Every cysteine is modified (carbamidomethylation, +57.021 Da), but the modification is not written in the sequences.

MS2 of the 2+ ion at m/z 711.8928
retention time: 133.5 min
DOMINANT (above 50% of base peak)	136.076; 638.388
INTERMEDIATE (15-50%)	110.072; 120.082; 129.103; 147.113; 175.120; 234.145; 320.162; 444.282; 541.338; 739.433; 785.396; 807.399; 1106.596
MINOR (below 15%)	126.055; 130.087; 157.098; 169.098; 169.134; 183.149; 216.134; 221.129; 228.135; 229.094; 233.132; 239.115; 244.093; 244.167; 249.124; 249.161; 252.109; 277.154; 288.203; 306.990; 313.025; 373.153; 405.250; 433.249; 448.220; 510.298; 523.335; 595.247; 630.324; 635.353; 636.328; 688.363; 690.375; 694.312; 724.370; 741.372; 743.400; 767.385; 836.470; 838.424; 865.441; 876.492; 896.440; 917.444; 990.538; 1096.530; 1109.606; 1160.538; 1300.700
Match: (carb)-LYINHTPPPLSK
Confidence in the match: 99%
Modified residues: carbamylation on the N-terminus
Molecular formula: C66H103N17O18
Theoretical neutral mass: 1421.7667 Da
From protein: THO complex subunit 2 (THOC2, Q8NI27)
Species: Homo sapiens
Neutral mass: 1421.771 Da
Annotated peaks: 110.072 (imm(H)); 129.103 (a1); 130.087 (y1-NH3); 136.076 (imm(Y)); 147.113 (y1); 157.098 (b1); 216.134 (y2-H2O); 228.135 (int(IN)); 234.145 (y2); 239.115 (int(HT)); 249.161 (int(YI-CO)); 252.109 (int(NH)); 277.154 (int(YI)); 320.162 (b2); 405.250 (a3); 433.249 (b3); 444.282 (y4); 541.338 (y5); 630.324 (b11-NH3++); 638.388 (y6); 739.433 (y7); 767.385 (b6-H2O); 785.396 (b6); 876.492 (y8); 990.538 (y9)

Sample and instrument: In terms of species, the sample is from Homo sapiens. Sample details: strain: HEK293T; material: cells; method: Q Exactive, data-dependent MS/MS. Digestion protease: trypsin. Which fragmentation method? HCD.